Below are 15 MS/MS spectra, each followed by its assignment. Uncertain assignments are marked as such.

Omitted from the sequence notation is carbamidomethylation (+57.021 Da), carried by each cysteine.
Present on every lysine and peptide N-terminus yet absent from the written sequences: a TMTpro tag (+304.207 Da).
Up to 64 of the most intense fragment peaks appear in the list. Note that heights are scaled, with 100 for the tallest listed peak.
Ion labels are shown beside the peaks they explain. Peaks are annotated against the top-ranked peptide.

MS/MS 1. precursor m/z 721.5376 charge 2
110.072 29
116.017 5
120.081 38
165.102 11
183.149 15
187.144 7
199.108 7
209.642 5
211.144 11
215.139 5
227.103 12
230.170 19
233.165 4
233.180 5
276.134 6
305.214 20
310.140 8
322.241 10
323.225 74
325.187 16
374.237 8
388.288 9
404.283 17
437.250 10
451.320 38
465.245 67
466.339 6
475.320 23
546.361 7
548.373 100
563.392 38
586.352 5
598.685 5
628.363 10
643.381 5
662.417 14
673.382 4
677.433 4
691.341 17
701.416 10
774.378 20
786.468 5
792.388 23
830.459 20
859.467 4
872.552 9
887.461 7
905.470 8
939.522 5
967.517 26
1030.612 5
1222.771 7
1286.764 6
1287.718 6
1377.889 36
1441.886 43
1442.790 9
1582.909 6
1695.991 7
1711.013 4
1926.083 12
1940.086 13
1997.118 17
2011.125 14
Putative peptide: none found
Precursor neutral mass: 1441.061 Da

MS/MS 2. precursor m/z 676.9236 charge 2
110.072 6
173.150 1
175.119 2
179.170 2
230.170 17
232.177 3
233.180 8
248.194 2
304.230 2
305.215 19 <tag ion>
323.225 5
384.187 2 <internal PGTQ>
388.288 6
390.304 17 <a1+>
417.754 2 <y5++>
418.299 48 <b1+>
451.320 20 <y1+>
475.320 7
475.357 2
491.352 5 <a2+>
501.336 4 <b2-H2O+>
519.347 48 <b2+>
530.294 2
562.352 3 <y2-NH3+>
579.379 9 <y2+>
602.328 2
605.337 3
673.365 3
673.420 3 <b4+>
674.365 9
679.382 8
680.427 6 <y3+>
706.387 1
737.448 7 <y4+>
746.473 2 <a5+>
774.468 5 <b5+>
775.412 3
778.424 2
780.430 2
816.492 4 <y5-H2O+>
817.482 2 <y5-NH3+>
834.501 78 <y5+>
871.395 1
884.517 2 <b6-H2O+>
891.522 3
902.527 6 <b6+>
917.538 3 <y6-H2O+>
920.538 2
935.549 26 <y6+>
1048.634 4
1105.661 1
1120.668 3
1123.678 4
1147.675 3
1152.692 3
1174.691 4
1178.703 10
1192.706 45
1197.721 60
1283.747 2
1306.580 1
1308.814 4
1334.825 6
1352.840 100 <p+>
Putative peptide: LTPGTQK
How sure: 95%
Share of listed intensity explained: 62%; Bonds covered: 6 of 6; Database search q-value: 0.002; Protein's organism: Python bivittatus; Precursor neutral mass: 1351.833 Da

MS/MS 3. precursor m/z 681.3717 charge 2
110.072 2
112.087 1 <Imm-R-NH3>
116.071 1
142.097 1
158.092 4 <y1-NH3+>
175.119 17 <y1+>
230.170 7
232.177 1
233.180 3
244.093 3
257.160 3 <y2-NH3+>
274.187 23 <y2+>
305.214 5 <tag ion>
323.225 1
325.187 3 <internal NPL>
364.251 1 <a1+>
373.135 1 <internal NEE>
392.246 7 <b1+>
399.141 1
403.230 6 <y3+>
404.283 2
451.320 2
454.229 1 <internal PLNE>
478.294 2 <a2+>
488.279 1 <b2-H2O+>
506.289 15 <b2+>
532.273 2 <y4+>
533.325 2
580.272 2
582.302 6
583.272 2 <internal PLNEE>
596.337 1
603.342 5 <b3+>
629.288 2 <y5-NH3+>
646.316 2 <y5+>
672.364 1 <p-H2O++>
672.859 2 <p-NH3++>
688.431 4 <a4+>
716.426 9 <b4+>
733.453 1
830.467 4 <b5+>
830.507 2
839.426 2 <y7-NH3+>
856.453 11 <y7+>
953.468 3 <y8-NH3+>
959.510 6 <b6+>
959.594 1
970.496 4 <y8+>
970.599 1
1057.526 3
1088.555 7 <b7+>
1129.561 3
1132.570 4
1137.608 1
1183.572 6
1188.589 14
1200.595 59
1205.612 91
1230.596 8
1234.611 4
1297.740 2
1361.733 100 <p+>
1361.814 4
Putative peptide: SNPLNEEVR
How sure: 99%
Share of listed intensity explained: 52%; Bonds covered: 8 of 8; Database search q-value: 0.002; Protein's organism: Python bivittatus; Precursor neutral mass: 1360.729 Da

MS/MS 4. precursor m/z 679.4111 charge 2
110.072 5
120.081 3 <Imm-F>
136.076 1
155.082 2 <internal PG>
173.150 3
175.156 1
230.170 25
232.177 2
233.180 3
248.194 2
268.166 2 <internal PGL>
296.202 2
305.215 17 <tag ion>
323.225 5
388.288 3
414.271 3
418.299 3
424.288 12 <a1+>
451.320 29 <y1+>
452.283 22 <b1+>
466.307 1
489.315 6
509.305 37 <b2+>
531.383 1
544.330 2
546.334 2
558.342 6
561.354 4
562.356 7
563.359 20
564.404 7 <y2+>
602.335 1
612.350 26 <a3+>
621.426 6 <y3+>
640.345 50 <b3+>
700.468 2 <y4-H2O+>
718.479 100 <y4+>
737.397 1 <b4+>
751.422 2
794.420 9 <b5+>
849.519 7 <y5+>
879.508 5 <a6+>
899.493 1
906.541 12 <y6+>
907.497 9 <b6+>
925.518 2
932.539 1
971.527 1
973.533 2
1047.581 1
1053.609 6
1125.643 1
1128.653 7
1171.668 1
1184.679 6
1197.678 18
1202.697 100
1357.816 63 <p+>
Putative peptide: FGMPGLK
How sure: 95%
Share of listed intensity explained: 62%; Bonds covered: 6 of 6; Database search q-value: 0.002; Protein's organism: Python bivittatus; Precursor neutral mass: 1356.808 Da

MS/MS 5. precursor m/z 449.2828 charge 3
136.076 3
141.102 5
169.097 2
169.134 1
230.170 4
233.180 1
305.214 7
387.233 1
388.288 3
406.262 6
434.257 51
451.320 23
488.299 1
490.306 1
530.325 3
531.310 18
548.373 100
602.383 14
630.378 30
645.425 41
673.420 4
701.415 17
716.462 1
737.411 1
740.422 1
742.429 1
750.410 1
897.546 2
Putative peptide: unassigned
Precursor neutral mass: 1344.827 Da

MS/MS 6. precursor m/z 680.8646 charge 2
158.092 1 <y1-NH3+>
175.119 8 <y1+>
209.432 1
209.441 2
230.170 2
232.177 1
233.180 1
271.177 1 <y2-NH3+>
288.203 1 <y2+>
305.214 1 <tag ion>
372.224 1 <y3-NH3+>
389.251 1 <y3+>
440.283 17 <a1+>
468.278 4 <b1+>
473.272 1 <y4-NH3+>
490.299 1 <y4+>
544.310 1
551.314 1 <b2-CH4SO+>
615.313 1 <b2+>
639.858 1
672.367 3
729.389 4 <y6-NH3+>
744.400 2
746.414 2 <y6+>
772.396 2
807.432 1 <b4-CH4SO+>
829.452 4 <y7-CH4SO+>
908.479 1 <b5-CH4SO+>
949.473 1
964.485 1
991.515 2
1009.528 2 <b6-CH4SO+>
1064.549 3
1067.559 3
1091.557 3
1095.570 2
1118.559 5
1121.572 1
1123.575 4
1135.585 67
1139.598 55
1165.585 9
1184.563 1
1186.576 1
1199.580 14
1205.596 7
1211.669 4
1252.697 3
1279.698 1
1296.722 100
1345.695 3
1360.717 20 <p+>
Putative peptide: YM(+15.99)QQTTLR
How sure: 90%
Share of listed intensity explained: 20%; Bonds covered: 6 of 7; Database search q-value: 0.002; Protein's organism: Python bivittatus; Precursor neutral mass: 1359.715 Da

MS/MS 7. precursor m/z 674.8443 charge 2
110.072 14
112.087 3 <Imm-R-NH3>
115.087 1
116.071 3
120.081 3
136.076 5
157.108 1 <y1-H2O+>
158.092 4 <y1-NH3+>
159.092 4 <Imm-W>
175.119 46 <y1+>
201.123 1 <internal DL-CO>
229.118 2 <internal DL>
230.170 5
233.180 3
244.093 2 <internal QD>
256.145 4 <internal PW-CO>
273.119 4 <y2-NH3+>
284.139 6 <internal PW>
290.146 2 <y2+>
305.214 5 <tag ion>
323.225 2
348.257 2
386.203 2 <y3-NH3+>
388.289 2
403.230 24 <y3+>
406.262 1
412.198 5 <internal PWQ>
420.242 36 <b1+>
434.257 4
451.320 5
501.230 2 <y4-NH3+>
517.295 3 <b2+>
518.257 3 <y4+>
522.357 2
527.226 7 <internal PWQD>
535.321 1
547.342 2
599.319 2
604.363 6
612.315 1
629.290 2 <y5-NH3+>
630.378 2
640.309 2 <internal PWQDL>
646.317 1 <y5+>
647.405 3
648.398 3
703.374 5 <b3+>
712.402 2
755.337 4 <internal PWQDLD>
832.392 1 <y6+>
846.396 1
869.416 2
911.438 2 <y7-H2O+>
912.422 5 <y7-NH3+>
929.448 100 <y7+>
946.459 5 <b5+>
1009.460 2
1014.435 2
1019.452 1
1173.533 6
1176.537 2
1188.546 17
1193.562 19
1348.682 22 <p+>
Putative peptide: DPWQDLDR
How sure: 99%
Share of listed intensity explained: 71%; Bonds covered: 7 of 7; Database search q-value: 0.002; Protein's organism: Python bivittatus; Precursor neutral mass: 1347.674 Da

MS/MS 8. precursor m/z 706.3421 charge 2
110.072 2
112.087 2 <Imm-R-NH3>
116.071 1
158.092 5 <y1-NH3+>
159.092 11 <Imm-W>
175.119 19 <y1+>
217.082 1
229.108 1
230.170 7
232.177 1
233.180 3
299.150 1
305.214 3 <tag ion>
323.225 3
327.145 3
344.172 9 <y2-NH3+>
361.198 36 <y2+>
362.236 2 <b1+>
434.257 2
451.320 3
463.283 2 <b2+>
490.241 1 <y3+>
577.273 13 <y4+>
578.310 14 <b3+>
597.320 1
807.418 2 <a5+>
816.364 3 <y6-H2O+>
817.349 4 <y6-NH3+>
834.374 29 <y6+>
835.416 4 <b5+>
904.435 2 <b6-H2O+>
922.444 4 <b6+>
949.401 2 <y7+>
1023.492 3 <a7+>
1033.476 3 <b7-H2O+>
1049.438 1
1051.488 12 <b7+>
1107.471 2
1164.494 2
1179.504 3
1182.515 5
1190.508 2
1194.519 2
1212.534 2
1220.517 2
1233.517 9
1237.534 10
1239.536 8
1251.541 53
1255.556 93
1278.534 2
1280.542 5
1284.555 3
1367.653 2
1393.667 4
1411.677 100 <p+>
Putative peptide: GTDQESEWR
How sure: 98%
Share of listed intensity explained: 55%; Bonds covered: 7 of 8; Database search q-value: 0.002; Protein's organism: Python bivittatus; Precursor neutral mass: 1410.670 Da

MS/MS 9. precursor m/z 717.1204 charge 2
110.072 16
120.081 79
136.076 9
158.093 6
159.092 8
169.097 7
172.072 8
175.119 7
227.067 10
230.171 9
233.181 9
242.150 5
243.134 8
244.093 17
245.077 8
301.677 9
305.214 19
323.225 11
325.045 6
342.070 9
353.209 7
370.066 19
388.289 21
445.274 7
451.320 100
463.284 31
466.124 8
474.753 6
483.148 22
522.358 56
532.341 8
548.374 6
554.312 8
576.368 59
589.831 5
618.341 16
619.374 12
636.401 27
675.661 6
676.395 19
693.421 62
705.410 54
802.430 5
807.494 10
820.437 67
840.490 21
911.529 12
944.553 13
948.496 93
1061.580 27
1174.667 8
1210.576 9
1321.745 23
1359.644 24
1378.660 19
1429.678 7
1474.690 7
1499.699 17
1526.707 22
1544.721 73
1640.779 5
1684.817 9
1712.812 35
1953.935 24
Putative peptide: no confident match
Precursor neutral mass: 1432.226 Da

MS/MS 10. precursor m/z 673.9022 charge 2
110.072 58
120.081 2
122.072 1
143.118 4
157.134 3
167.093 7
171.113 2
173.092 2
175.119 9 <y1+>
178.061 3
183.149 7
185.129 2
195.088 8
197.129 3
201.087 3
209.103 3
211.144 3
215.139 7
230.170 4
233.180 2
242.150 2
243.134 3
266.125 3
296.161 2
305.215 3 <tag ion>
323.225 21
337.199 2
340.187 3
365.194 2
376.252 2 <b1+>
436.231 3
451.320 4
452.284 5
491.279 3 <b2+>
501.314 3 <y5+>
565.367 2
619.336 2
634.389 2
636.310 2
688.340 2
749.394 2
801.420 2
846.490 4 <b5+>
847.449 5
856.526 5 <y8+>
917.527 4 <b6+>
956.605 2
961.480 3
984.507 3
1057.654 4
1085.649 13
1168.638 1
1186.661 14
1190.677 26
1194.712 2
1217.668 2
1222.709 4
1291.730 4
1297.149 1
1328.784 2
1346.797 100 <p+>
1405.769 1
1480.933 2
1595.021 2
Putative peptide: ADLLEALAAR
How sure: 85%
Share of listed intensity explained: 32%; Bonds covered: 5 of 9; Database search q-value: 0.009; Protein's organism: Python bivittatus; Precursor neutral mass: 1345.790 Da

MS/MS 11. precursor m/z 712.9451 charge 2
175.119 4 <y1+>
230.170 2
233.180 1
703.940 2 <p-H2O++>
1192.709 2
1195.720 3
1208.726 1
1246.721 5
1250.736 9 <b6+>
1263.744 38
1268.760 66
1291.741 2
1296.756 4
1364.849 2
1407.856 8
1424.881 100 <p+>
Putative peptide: KQLSGQR
How sure: 60%
Precursor neutral mass: 1423.876 Da

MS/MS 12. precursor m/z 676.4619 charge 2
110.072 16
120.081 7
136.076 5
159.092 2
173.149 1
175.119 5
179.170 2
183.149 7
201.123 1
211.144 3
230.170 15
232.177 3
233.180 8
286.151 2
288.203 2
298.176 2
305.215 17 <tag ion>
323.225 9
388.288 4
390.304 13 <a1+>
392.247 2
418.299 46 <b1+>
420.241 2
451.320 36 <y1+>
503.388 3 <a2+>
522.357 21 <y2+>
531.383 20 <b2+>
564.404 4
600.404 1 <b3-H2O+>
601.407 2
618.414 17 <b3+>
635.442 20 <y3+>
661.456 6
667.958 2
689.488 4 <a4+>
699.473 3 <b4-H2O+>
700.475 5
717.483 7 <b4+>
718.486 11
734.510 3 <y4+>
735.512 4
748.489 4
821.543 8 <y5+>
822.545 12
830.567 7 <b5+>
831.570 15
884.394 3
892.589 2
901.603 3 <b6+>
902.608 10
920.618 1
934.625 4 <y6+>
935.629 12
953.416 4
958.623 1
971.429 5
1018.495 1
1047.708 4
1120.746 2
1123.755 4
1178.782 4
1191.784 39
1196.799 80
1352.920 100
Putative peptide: LISVLAK
How sure: 80%
Close rivals: ILSVLAK [15%]
Precursor neutral mass: 1350.909 Da

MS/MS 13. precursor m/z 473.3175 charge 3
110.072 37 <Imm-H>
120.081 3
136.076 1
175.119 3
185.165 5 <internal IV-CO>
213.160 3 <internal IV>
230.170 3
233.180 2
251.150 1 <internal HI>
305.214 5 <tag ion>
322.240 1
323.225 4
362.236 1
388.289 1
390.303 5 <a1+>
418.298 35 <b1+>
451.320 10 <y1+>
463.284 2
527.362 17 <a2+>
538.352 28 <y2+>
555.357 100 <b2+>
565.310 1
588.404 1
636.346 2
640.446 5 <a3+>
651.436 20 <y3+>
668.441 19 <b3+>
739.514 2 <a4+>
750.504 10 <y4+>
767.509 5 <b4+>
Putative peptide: LHIVISK
How sure: 45%
Close rivals: LHLVISK [45%]
Precursor neutral mass: 1416.931 Da

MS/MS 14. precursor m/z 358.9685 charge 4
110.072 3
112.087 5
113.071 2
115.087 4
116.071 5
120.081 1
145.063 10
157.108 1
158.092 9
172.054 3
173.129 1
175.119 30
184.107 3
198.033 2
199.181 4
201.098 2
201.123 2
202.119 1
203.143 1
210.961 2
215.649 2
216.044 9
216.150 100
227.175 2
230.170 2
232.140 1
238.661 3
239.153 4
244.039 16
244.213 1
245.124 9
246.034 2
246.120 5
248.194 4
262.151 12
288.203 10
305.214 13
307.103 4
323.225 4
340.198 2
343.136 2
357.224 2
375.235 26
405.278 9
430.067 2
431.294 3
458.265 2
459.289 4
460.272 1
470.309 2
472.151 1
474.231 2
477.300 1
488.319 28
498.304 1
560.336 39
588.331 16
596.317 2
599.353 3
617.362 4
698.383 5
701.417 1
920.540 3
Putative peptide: unidentified
Precursor neutral mass: 1431.845 Da

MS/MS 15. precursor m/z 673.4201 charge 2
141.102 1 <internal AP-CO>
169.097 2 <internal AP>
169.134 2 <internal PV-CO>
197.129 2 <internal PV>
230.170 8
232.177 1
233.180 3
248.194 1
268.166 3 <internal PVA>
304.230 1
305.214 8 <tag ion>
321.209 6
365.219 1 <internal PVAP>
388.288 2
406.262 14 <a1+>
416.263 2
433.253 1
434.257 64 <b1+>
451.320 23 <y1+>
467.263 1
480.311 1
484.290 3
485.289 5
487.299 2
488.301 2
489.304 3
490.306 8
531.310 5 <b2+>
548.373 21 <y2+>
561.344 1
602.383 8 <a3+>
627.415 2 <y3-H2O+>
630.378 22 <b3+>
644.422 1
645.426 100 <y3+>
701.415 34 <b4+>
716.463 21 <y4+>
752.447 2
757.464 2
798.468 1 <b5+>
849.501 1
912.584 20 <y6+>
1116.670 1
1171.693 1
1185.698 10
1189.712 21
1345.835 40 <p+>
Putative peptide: EPVAPPK
How sure: 95%
Share of listed intensity explained: 81%; Bonds covered: 6 of 6; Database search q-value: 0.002; Protein's organism: Python bivittatus; Precursor neutral mass: 1344.826 Da

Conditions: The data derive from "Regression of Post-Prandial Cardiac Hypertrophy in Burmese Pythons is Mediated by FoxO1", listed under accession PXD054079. Sample origin: Python bivittatus. The digestion used trypsin. The experiment used Q Exactive HF-X as its mass spectrometer. Note that fragments of known charge are reported as if singly charged.